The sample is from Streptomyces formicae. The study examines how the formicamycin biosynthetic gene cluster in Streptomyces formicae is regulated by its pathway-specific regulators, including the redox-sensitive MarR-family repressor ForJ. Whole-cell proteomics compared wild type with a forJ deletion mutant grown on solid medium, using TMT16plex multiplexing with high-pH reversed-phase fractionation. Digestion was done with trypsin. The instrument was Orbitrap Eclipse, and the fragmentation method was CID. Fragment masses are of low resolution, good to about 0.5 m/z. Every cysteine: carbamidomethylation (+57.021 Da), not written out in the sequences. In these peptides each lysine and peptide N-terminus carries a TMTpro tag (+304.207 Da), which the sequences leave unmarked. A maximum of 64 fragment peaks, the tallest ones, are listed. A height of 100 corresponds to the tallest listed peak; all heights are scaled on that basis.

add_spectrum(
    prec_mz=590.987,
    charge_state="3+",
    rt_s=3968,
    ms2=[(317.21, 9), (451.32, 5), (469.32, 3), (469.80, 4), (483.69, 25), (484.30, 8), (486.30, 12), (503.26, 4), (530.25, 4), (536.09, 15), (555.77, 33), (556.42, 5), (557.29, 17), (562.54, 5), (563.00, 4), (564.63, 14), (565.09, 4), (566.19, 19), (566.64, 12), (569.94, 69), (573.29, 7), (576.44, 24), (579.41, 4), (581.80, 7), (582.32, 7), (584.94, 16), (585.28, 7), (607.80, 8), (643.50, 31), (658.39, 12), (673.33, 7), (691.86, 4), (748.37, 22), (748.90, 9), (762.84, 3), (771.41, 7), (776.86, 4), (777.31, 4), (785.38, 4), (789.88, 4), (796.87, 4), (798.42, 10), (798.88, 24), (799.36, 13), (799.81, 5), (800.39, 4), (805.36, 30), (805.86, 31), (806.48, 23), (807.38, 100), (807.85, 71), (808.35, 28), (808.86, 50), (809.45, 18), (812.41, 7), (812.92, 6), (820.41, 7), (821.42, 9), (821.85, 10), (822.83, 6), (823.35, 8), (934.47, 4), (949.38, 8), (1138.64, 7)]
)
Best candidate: GRDGFEFTAPITR
Assignment confidence: very strong
Molecular formula: C73[13C]7H124N20[15N]2O23 | Explained intensity: 33% | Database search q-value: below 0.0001 | Source protein: TraB protein (KY5_2571, A0A291Q7A6) | Position in protein: 286-298 | Observed mass: 1769.939 Da | Order taken from the database: G1-D3, G4-F5
Identified fragments: 317.21 is b3++ | 469.32 is y4-NH3 | 483.69 is b6++ | 486.30 is y4 | 557.29 is y5 | 569.94 is y10++ | 584.94 is prec-H2O+++ | 607.80 is b8++ | 643.50 is b9++ | 658.39 is y6 | 673.33 is b4-NH3 | 691.86 is b10++ | 748.37 is b11++ | 798.88 is b12++ | 805.36 is y7 | 820.41 is b5-NH3 | 934.47 is y8 | 1138.64 is y10